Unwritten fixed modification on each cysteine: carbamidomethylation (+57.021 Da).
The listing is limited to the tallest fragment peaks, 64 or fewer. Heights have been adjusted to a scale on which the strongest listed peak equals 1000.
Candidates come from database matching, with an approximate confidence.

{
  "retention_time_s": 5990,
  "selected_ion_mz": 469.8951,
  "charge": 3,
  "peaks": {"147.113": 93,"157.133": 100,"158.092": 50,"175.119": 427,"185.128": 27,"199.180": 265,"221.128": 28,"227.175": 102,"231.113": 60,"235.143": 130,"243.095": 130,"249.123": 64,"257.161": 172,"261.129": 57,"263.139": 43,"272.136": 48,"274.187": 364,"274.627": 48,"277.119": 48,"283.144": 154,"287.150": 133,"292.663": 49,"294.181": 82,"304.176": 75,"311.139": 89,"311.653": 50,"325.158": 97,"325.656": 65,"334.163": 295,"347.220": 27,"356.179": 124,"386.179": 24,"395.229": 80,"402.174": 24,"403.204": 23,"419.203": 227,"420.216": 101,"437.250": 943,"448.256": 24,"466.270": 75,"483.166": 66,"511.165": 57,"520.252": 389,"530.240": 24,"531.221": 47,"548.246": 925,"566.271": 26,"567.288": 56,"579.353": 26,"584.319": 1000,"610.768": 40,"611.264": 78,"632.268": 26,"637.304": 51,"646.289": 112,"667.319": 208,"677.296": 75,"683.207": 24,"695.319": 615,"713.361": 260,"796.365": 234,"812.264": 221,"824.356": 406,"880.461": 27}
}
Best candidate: FRDEFEFYVR (prob. 99%)
Modifications: none
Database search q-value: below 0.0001
Observed mass: 1406.663 Da
Order taken from the database: F1-R2
Fragment assignments:
- y1-NH3, 158.09
- y1, 175.12
- internal YV-CO, 235.14
- internal EF-CO, 249.12
- y2-NH3, 257.16
- internal YV, 263.14
- internal RD, 272.14
- y2, 274.19
- b4²⁺, 274.63
- internal EF, 277.12
- internal FY-CO, 283.14
- b2-NH3, 287.15
- y4²⁺, 292.66
- b2, 304.18
- internal FY, 311.14
- b3-NH3, 402.17
- b3, 419.20
- y3, 437.25
- a4, 520.25
- b4-H2O, 530.24
- b4-NH3, 531.22
- b4, 548.25
- y4-NH3, 567.29
- y4, 584.32
- a5, 667.32
- b5, 695.32
- y5, 713.36
- a6, 796.37
- b6, 824.36

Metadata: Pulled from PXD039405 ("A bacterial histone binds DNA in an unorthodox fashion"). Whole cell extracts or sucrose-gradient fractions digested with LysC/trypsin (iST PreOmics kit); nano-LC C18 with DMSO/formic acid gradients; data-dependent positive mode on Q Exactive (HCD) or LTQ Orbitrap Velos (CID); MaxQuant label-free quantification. Sample details: organism: Bdellovibrio bacteriovorus; material: cells; extract: whole cell extract; method: Q Exactive, HCD, 120 min gradient. Proteins were cut into peptides with trypsin. The spectra were recorded with HCD fragmentation.